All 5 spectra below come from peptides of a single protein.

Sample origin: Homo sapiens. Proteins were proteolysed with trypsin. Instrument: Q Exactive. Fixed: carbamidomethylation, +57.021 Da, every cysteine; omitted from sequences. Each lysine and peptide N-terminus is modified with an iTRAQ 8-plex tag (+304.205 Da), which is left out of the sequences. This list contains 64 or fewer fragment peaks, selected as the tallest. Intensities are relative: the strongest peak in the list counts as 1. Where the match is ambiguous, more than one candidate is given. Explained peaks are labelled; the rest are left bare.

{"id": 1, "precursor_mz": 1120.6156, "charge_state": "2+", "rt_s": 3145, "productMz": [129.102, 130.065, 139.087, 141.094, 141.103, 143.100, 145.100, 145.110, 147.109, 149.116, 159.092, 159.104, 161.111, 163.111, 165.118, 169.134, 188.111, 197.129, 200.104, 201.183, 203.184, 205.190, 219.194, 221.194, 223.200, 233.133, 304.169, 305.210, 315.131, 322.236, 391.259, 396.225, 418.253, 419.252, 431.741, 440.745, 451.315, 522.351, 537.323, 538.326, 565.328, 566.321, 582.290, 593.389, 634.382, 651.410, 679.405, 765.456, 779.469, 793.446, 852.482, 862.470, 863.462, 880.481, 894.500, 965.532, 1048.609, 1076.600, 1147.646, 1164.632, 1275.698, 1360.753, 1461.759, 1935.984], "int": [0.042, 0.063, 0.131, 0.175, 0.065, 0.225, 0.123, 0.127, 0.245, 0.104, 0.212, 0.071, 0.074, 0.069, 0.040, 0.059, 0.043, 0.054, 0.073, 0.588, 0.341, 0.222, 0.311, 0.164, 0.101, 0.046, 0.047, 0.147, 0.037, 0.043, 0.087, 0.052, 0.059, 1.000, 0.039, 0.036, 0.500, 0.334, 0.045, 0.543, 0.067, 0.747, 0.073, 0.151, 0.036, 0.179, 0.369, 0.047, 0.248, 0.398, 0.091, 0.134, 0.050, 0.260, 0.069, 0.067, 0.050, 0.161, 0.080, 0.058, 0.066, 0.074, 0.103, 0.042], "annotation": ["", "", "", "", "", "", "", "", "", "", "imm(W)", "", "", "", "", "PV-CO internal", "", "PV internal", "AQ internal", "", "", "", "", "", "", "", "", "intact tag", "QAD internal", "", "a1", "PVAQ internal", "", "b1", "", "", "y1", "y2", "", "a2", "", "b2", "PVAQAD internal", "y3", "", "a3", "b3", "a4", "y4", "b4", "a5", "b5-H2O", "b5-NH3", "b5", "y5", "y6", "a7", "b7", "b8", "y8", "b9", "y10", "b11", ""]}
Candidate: NFINSPVAQADWAAK
ID confidence: 99%

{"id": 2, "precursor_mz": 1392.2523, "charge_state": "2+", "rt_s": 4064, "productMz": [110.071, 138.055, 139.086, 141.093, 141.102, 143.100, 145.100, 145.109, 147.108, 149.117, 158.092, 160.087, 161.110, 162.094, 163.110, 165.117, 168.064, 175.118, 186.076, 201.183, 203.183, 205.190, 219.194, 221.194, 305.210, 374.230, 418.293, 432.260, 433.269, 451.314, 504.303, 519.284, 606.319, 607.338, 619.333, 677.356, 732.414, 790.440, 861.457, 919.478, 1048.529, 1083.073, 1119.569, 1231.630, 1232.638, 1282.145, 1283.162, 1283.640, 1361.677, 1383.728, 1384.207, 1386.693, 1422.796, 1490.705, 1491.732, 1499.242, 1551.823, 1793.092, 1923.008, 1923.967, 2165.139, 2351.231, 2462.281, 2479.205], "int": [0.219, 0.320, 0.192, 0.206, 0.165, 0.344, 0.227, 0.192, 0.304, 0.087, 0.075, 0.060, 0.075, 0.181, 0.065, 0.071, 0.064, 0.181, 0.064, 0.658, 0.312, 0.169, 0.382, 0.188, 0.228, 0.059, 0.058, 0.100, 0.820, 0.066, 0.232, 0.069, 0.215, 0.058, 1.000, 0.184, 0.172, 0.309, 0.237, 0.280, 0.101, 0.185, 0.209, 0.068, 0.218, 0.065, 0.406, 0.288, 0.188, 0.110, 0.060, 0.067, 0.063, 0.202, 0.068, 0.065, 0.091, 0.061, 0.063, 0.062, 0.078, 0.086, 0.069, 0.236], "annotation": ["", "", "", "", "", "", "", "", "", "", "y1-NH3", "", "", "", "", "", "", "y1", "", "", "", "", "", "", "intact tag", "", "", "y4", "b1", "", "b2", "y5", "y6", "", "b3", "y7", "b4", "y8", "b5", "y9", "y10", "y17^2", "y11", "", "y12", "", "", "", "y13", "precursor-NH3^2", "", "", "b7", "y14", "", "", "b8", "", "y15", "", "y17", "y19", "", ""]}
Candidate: QADLEKEELAEELASSLSGR
ID confidence: 99%

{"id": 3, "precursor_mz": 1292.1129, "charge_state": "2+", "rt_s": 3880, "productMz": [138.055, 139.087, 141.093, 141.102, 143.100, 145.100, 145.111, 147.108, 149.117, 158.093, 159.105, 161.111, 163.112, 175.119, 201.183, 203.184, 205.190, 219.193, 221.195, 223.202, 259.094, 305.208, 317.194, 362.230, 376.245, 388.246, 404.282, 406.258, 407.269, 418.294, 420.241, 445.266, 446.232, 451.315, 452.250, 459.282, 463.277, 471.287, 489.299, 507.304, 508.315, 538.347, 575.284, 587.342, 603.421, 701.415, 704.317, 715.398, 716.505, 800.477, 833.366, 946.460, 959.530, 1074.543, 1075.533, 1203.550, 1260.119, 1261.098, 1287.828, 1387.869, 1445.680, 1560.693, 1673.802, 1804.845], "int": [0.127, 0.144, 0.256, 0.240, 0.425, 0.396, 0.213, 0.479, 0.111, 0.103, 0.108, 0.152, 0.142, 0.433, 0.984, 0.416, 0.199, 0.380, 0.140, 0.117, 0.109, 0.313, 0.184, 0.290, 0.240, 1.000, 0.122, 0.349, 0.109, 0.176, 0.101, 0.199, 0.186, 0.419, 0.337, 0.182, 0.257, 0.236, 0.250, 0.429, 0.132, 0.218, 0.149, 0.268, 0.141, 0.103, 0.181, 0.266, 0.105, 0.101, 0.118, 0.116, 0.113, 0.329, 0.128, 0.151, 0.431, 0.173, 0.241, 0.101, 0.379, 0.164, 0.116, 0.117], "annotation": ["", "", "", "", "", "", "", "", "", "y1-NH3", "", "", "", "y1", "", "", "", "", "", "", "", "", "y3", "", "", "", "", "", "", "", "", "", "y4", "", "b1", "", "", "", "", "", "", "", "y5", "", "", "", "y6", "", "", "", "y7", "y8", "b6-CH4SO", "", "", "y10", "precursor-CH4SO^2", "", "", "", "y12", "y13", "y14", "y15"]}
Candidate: M[Oxidation]AQQMLDLEEQLEEEEAAR
ID confidence: 99%

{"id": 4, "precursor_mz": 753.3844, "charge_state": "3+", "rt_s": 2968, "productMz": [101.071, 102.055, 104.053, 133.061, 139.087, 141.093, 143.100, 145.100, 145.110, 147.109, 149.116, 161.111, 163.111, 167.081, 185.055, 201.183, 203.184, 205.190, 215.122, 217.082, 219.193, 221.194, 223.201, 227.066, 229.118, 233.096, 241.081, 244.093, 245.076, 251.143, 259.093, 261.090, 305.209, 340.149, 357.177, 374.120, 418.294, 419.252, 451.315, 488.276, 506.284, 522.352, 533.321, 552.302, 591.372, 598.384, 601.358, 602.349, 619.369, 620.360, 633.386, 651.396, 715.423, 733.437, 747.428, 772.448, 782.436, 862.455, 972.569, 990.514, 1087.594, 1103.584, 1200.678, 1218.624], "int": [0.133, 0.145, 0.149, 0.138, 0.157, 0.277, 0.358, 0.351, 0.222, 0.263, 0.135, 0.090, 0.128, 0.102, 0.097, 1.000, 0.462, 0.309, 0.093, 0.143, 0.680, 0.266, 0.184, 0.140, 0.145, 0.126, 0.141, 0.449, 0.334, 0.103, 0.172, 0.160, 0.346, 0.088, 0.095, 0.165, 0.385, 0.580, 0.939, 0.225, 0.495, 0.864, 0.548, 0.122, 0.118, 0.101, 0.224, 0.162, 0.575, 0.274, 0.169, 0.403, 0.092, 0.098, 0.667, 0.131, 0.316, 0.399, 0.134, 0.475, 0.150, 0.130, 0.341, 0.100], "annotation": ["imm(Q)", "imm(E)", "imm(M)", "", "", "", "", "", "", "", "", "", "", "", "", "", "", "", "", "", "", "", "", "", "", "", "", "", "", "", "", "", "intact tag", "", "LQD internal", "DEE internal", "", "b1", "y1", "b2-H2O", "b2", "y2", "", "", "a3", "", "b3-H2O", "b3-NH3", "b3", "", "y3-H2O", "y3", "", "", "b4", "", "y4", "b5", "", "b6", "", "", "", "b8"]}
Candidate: NSLQDQLDEEMEAK
ID confidence: 99%

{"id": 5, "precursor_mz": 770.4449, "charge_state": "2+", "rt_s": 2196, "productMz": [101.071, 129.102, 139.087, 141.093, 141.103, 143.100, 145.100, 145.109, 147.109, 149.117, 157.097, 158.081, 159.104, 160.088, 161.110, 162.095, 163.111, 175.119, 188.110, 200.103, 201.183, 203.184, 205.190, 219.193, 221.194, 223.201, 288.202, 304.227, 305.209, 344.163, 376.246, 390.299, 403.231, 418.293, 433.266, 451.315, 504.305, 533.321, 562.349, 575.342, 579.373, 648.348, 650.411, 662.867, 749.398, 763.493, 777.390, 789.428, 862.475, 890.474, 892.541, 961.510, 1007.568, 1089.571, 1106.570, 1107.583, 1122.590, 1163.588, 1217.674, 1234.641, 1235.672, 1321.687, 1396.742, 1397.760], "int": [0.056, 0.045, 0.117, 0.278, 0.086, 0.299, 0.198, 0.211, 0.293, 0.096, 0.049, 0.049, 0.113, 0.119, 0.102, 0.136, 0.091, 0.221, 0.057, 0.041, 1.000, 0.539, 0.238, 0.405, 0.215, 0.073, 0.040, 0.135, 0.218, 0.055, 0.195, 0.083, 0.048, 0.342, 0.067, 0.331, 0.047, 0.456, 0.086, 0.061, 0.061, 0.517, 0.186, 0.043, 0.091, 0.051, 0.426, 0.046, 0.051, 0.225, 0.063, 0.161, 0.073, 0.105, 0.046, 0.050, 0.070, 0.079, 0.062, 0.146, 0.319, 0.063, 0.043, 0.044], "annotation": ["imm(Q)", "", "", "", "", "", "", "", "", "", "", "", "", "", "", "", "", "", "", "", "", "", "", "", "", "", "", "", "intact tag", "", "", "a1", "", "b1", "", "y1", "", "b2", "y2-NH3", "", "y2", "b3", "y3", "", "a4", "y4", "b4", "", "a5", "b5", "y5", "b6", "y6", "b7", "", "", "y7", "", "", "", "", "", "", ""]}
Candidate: LDDEIAQK
ID confidence: 99%

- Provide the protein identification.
  Myosin-11 (MYH11, P35749).